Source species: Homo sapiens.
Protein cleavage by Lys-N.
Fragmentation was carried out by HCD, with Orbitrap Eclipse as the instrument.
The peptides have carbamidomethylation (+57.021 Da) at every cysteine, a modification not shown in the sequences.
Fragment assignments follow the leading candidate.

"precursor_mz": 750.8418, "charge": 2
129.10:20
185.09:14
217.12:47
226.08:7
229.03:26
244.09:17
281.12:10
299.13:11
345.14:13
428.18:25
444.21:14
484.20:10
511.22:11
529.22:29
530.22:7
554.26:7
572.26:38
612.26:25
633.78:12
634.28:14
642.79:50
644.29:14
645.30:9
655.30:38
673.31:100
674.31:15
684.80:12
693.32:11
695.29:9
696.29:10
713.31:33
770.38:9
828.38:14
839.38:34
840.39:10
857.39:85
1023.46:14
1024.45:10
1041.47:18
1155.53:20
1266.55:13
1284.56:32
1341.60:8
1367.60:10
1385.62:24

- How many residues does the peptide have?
  Number of residues: 15.

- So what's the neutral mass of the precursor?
  1499.669 Da, where the mass equals 2 times (m/z − 1.00728).

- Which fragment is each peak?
  y2 +TP (217.12); y6 (644.29); y8 +PS (828.38); b4 (444.21); b6 +GA (572.26); b7 +T (673.31); b8 +P (770.38); b9 +S (857.39); b11 +PS (1041.47); b12 +N (1155.53); b13 +E (1284.56); b13++ (642.79); b14 +T (1385.62); b14++ (693.32); y5-H2O (529.22); y5-NH3 (530.22); y7-H2O (713.31); b5-NH3 (484.20); b6-H2O (554.26); b7-H2O (655.30); b9-H2O (839.38); b11-H2O (1023.46); b11-NH3 (1024.45); b13-H2O (1266.55); b13-H2O++ (633.78); b13-NH3++ (634.28); b14-H2O (1367.60); b14-NH3++ (684.80); internal PS (185.09); internal NE-H2O (226.08); internal NE (244.09); internal PSN-H2O (281.12); internal PSN (299.13); internal NET (345.14); internal PSNE (428.18); internal PSPSNE (612.26)

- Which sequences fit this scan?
  KAEDGATPSPSNETP [secure]

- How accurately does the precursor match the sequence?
  The expected m/z is 750.8443, making the error -3.3 ppm.

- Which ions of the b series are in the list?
  b4, b6, b7, b8, b9, b11, b12, b13 and b14.